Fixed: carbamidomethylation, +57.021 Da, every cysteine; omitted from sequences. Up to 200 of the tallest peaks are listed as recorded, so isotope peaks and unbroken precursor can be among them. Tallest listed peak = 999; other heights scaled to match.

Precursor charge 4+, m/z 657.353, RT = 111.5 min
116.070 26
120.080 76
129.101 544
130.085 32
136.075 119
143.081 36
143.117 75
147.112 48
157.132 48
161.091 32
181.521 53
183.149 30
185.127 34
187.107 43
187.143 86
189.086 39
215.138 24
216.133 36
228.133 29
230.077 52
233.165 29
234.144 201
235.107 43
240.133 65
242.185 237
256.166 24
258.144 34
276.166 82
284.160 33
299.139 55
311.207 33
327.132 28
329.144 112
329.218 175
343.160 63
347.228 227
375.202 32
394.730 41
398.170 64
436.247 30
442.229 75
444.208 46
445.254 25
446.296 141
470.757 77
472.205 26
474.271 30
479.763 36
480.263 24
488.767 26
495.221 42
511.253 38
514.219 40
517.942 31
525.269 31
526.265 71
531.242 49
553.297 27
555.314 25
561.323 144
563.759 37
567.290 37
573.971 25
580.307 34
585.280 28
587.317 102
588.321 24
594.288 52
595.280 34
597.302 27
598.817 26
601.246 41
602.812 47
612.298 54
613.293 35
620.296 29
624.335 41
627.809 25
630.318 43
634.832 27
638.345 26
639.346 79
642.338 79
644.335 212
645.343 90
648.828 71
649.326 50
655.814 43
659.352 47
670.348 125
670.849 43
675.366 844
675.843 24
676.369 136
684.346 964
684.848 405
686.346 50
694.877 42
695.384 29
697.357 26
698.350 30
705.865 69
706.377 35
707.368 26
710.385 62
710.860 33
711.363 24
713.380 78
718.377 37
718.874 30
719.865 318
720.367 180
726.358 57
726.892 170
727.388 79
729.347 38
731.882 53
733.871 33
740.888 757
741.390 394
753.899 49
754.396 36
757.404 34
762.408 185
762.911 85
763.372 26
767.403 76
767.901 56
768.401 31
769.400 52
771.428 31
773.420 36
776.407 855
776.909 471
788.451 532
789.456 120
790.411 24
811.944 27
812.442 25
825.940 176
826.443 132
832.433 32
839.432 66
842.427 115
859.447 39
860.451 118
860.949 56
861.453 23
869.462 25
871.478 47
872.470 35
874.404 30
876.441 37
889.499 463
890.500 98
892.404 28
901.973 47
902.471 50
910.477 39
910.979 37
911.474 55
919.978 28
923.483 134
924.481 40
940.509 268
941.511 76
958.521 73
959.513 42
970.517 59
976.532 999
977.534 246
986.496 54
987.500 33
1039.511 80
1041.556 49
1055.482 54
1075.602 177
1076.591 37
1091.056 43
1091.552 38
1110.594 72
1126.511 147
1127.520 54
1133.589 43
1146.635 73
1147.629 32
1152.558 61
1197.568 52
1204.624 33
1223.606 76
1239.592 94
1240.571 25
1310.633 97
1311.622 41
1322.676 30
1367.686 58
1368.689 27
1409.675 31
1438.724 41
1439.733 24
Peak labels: 147.11 y1 +K, 234.14 y2 +S, 347.23 y3 +L, 446.30 y4 +V, 561.32 y5 +D, 675.37 y6 +N, 788.45 y7 +L, 394.73 y7++, 889.50 y8 +T, 445.25 y8++, 976.53 y9 +S, 488.77 y9++, 1075.60 y10 +V, 1146.64 y11 +A, 242.19 b2 +IK, 329.22 b3 +S, 642.34 b6 +PSE, 713.38 b7 +A, 842.43 b8 +E, 970.52 b9 +K, 1133.59 b10 +Y, 567.29 b10++, 648.83 b11++ +Y, 1367.69 b12 +A, 684.35 b12++, 740.89 b13++ +I, 776.41 b14++ +A, 517.94 b14+++, 825.94 b15++ +V, 869.46 b16++ +S, 919.98 b17++ +T, 1091.06 b20++ +LND, 129.10 y1-H2O, 130.09 y1-NH3, 216.13 y2-H2O, 215.14 y4-NH3++, 771.43 y7-NH3, 871.48 y8-H2O, 872.47 y8-NH3, 436.25 y8-H2O++, 958.52 y9-H2O, 959.51 y9-NH3, 479.76 y9-H2O++, 311.21 b3-H2O, 624.34 b6-H2O, 731.88 b13-H2O++, 767.40 b14-H2O++, 860.45 b16-H2O++, 911.47 b17-NH3++, 157.13 internal AI-CO, 161.09 internal ST-CO, 185.13 internal AI, 187.11 internal VS, 189.09 internal ST, 228.13 internal LN, 230.08 internal ND, 235.11 internal YA, 240.13 internal EK-H2O, 256.17 internal AIA, 258.14 internal EK, 299.14 internal YY-CO, 327.13 internal YY, 329.14 internal NDV, 343.16 internal LND, 398.17 internal YYA, 442.23 internal LNDV, 444.21 internal TLND, 511.25 internal YYAI, 526.27 internal KYYA, 136.08 immonium Y, 480.26 y9-H2O++ isotope, 649.33 b11++ isotope, 676.37 y6 isotope, 684.85 b12++ isotope, 741.39 b13++ isotope, 767.90 b14-H2O++ isotope, 768.40 b14-H2O++ 2nd isotope, 776.91 b14++ isotope, 789.46 y7 isotope, 826.44 b15++ isotope, 860.95 b16-H2O++ isotope, 861.45 b16-H2O++ 2nd isotope, 890.50 y8 isotope, 977.53 y9 isotope, 1091.55 b20++ isotope, 1147.63 y11 isotope, 1368.69 b12 isotope
Peptide: IKSPSEAEKYYAIAVSTLNDVLSK, 0.99
Modifications: none
Calculated mass: 2625.3901 Da
Bonds covered: 20 of 23
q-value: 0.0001
Protein's organism: Pisum sativum
Stretches of unproven order: I1-K2, P4-E6

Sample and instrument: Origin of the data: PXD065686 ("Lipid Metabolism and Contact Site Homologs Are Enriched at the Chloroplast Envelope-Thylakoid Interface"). Taxonomy: Lathyrus oleraceus. Recorded for this sample: material: chloroplast membrane fraction; extract: sucrose gradient membrane fraction, in-gel tryptic digest. The digesting enzyme was trypsin. Acquisition instrument: Orbitrap Eclipse.